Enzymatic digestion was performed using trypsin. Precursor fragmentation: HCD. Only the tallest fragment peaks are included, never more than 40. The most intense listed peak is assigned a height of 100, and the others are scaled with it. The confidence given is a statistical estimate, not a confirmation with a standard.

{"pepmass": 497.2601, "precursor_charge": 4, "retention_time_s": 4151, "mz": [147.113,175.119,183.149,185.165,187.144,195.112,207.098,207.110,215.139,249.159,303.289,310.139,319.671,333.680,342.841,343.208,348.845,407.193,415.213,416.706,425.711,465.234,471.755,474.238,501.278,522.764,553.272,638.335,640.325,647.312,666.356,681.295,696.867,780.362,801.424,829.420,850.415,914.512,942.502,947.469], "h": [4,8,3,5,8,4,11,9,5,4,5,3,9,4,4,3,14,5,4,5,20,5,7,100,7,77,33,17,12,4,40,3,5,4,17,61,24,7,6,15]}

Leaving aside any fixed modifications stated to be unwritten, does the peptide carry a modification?
No, there is none to report.

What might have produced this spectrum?
RPPSDLYLPPPDHGTPAR
Confidence in the match: confident, 99%

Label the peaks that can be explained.
175.12 → y1
343.21 → y3
501.28 → y5
638.34 → y6
319.67 → y6++
850.42 → y8
425.71 → y8++
947.47 → y9
474.24 → y9++
522.76 → y10++
348.85 → y10+++
553.27 → b5
666.36 → b6
333.68 → b6++
829.42 → b7
415.21 → b7++
942.50 → b8
471.76 → b8++
416.71 → y8-H2O++
465.23 → y9-H2O++
801.42 → a7
914.51 → a8
195.11 → PP internal
310.14 → PPD internal
407.19 → PPPD internal